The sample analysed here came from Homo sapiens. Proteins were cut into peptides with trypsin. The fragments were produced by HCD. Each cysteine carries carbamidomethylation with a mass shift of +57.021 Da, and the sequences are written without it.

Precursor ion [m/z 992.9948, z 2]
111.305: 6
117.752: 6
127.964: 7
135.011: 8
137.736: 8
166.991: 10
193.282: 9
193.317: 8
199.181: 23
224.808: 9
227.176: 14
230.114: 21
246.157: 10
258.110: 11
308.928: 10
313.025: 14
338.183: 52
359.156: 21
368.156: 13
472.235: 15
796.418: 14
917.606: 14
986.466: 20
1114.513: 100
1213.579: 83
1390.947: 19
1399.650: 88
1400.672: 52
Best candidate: LLTQEWVQENYLEYR at M+1
Estimated probability: 90%
Runners-up: nothing close
Formula: C91H134N22O28 | Bonds covered: 6 of 14 | From protein: Melanoma-associated antigen 8 (MAGEA8, P43361) | Taxon: Homo sapiens | Order taken from the database: T3-E5, E9-E13, Y14-R15
Peak assignments:
111.305: 6 unknown
117.752: 6 unknown
127.964: 7 unknown
135.011: 8 unknown
137.736: 8 unknown
166.991: 10 unknown
193.282: 9 unknown
193.317: 8 unknown
199.181: 23 a2
224.808: 9 unknown
227.176: 14 b2
230.114: 21 internal TQ
246.157: 10 unknown
258.110: 11 internal QE
308.928: 10 unknown
313.025: 14 unknown
338.183: 52 y2
359.156: 21 internal TQE
368.156: 13 unknown
472.235: 15 unknown
796.418: 14 unknown
917.606: 14 unknown
986.466: 20 y7
1114.513: 100 y8
1213.579: 83 y9
1390.947: 19 unknown
1399.650: 88 y10
1400.672: 52 unknown